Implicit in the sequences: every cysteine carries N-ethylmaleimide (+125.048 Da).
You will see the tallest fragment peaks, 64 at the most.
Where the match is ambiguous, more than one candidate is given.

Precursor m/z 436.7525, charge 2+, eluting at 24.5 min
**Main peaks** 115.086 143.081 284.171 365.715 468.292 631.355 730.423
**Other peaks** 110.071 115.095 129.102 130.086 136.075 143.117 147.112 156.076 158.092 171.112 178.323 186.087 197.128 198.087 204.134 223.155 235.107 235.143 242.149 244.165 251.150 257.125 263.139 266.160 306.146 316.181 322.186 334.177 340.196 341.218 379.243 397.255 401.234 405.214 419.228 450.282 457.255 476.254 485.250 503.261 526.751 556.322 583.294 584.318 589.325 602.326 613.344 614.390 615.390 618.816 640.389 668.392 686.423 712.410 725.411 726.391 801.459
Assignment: AAVYALHK
P(correct): 99%
Calculated mass: 871.4916 Da
Precursor error: -1.3 ppm
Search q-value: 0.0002
Neutral mass: 871.490 Da
Explained peaks: {"y5": 631.355, "y6": 730.423, "y4": 468.292, "a2": 115.086, "y6++": 365.715, "b2": 143.081, "y2": 284.171, "b3": 242.149, "y7++": 401.234, "int VY-CO": 235.143, "imm H": 110.071, "y2-H2O": 266.160, "y3": 397.255, "y7": 801.459, "imm Y": 136.075, "int YALH": 485.250, "int AV-CO": 143.117, "y1": 147.112, "int VY": 263.139, "y1-H2O": 129.102, "y5++": 316.181, "y1-NH3": 130.086, "int ALH": 322.186, "int AVY": 334.177, "int LH": 251.150, "int AV": 171.112, "b4": 405.214, "int YA": 235.107, "y4-H2O": 450.282, "b7": 726.391, "b5": 476.254, "int LH-CO": 223.155, "y3-H2O": 379.243}

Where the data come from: The study covers Yarrowia lipolytica and Rhodotorula toruloides. The enzyme used for digestion was trypsin. For these spectra the fragmentation method was HCD.